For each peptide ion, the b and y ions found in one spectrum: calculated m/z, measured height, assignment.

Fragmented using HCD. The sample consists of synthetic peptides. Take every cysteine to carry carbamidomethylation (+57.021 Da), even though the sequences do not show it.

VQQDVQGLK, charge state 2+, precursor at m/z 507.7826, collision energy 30
147.1128 8 y1
228.1343 45 b2
260.1969 2 y2
317.2183 17 y3
356.1928 3 b3
394.2191 1 y7^2
445.2769 14 y4
458.2484 9 y8^2
471.2198 4 b4
544.3453 14 y5
570.2882 1 b5
659.3723 30 y6
698.3468 1 b6
755.3682 1 b7
787.4308 100 y7
915.4894 8 y8

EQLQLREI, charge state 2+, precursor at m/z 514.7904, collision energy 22
132.1019 12 y1
258.1085 39 b2
261.1445 9 y2
329.6978 6 y5^2
371.1925 9 b3
386.2398 27 y6^2
417.2456 75 y3
449.2431 7 b7^2
450.2691 5 y7^2
499.2511 4 b4
530.3297 100 y4
612.3351 3 b5
658.3882 80 y5
768.4363 7 b6
771.4723 76 y6

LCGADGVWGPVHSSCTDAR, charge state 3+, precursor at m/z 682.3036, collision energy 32
175.1190 13 y1
246.1561 100 y2
274.1220 37 b2
331.1435 17 b3
467.1958 20 y8^2
565.2564 23 y10^2
593.7671 38 y11^2
686.8068 71 y12^2
709.2933 18 y6
736.3410 5 y13^2
764.8517 35 y14^2
796.3254 51 y7
822.3652 19 y15^2
857.8837 6 y16^2
886.3945 43 y17^2
933.3843 50 y8
966.4098 9 y18^2
1032.4528 5 y9
1129.5055 36 y10
1186.5270 46 y11
1372.6062 27 y12

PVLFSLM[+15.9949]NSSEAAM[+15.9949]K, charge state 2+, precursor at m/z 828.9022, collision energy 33
147.1128 15 y1
197.1284 100 b2
294.1482 19 y2
310.2125 67 b3
365.1853 14 y3
436.2224 13 y4
457.2809 5 b4
544.3130 6 b5
565.2650 5 y5
652.2971 7 y6
739.3291 11 y7
853.3720 18 y8
1000.4074 14 y9
1200.5236 16 y11
1347.5919 8 y12

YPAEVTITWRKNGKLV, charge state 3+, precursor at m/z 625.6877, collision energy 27
118.0863 10 y1
231.1703 6 y2
261.1234 19 b2
332.1605 4 b3
461.2031 6 b4
551.3300 4 y9^2
607.8720 4 y10^2
658.3959 20 y11^2
707.9301 28 y12^2
772.4514 36 y13^2
807.9699 100 y14^2
822.9465 11 b14^2
856.4963 45 y15^2

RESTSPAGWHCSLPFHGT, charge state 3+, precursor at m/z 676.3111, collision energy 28
120.0655 1 y1
177.0870 3 y2
286.1510 1 b2
314.1459 54 y3
329.6614 1 b6^2
365.1799 2 b7^2
393.6907 3 b8^2
461.2143 5 y4
474.2307 3 b4
486.7303 4 b9^2
528.2400 30 y9^2
555.2598 34 b10^2
558.2671 43 y5
561.2627 17 b5
621.2797 22 y10^2
635.2751 30 b11^2
649.7904 5 y11^2
658.3155 4 b6
678.7911 52 b12^2
729.3526 14 b7
735.3331 100 b13^2
758.3832 16 y7
783.8596 24 b14^2
786.3741 40 b8
857.3937 96 b15^2
871.3912 1 y16^2
918.4138 27 y8
925.9232 4 b16^2
954.4339 2 b17^2
972.4534 47 b9
1055.4728 10 y9
1109.5123 6 b10
1469.6591 2 b13